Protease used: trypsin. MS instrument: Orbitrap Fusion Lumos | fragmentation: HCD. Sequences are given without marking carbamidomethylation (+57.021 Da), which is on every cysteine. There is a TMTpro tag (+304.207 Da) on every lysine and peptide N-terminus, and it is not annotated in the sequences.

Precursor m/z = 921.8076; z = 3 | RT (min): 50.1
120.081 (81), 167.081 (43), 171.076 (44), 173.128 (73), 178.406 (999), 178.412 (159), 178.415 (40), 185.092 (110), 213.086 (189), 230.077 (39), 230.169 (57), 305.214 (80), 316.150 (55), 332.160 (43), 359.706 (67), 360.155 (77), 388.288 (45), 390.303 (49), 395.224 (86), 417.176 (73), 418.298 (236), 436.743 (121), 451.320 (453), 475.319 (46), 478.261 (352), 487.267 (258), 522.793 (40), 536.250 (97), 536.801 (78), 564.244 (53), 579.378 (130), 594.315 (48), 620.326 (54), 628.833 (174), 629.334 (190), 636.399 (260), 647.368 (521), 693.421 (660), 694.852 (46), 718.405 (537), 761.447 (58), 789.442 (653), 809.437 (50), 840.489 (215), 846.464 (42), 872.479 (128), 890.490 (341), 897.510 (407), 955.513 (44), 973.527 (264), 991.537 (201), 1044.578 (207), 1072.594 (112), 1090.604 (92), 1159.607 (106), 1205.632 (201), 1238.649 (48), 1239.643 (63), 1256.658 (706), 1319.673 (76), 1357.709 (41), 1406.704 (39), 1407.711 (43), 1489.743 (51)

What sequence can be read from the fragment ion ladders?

A neutral mass of 2762.401 Da follows from the precursor at m/z 921.8076 with charge 3+.

y series, read from the C-terminus, beginning at water plus a proton (19.018):
y1 451.320: +432.302 = K(+304.21)
y2 579.378: +128.058 = Q
y3 636.399: +57.021 = G
y4 693.421: +57.022 = G
y5 840.489: +147.068 = F
y6 897.510: +57.021 = G
y7 1044.578: +147.068 = F
y8 1159.607: +115.029 = D
y9 1256.658: +97.051 = P
y10 1357.709: +101.051 = T
Going from the last y ion to the whole peptide (MH+): 1405.70 = an unresolved gap

From a start of one proton (1.007), the b ions read from the N-terminal end:
b1 418.298: +417.291 = L/I with the terminal +304.21
b2 475.319: +57.021 = G
b4 647.368: +172.049 = possibly D + G
b5 718.405: +71.037 = A
b6 789.442: +71.037 = A
b7 890.490: +101.048 = T
b8 991.537: +101.047 = T
b9 1090.604: +99.067 = V
b10 1205.632: +115.028 = possibly D
b11 1319.673: +114.041 = N
b12 1406.704: +87.031 = S

These singly charged ions give only part of the sequence: LG<gap 172.049>AATTV<gap 115.028>NSTPDFGFGGQK. L is written for L/I.

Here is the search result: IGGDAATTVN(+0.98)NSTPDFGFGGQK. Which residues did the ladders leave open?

172.049: GD, 172.048 by calculation
115.028: N(+0.98), 115.027 by calculation
Whole peptide: calculated 2762.401 Da, measured 2762.401.

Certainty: fairly confident
Ion assignments: imm. F (120.081); internal PD-CO (185.092); internal PD (213.086); internal N(+0.98)N (230.077); cleaved tag (305.214); internal TVN(+0.98) (316.150); internal PDF (360.155); a_1 (390.303); internal PDFG (417.176); b_1 (418.298); y_1 (451.320); b_2 (475.319); y_7(2+) (522.793); internal PDFGF (564.244); y_2 (579.378); y_9(2+) (628.833); y_9(2+)+i (629.334); y_3 (636.399); b_4 (647.368); y_4 (693.421); b_5 (718.405); a_6 (761.447); b_6 (789.442); y_5 (840.489); b_7-H2O (872.479); b_7 (890.490); y_6 (897.510); b_8-H2O (973.527); b_8 (991.537); y_7 (1044.578); b_9-H2O (1072.594); b_9 (1090.604); y_8 (1159.607); b_10 (1205.632); y_9-H2O (1238.649); y_9-NH3 (1239.643); y_9 (1256.658); b_11 (1319.673); y_10 (1357.709); b_12 (1406.704); b_12+i (1407.711); b_13-H2O (1489.743)